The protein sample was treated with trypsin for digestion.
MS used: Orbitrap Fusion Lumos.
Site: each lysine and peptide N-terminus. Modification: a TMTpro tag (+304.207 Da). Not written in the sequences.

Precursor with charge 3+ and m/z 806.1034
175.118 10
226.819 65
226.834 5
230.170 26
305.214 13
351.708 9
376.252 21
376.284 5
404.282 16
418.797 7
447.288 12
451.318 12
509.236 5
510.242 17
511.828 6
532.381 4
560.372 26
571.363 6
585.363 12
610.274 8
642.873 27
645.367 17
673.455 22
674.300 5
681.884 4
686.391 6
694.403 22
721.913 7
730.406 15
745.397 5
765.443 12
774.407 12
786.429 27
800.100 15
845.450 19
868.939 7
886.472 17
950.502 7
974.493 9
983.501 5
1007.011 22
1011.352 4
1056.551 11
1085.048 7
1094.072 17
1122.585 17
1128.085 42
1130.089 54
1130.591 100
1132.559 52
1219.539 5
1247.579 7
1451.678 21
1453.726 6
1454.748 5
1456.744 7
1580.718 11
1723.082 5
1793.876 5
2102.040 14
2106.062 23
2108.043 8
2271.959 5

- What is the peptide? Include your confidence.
  VKEGFDSAEAEQQLTR
Estimated probability: 0.99

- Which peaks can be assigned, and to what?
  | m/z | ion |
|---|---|
| 175.118 | y1 |
| 305.214 | cleaved tag |
| 376.284 | a1 |
| 404.282 | b1 |
| 418.797 | b2^2 |
| 511.828 | b4^2 |
| 585.363 | b5^2 |
| 642.873 | b6^2 |
| 645.367 | y5 |
| 686.391 | b7^2 |
| 721.913 | b8^2 |
| 774.407 | y6 |
| 786.429 | b9^2 |
| 800.100 | precursor-H2O^3 |
| 845.450 | y7 |
| 886.472 | b11^2 |
| 950.502 | b12^2 |
| 974.493 | y8 |
| 1007.011 | y15^2 |
| 1132.559 | y10 |
| 1247.579 | y11 |
| 1451.678 | y13 |
| 1580.718 | y14 |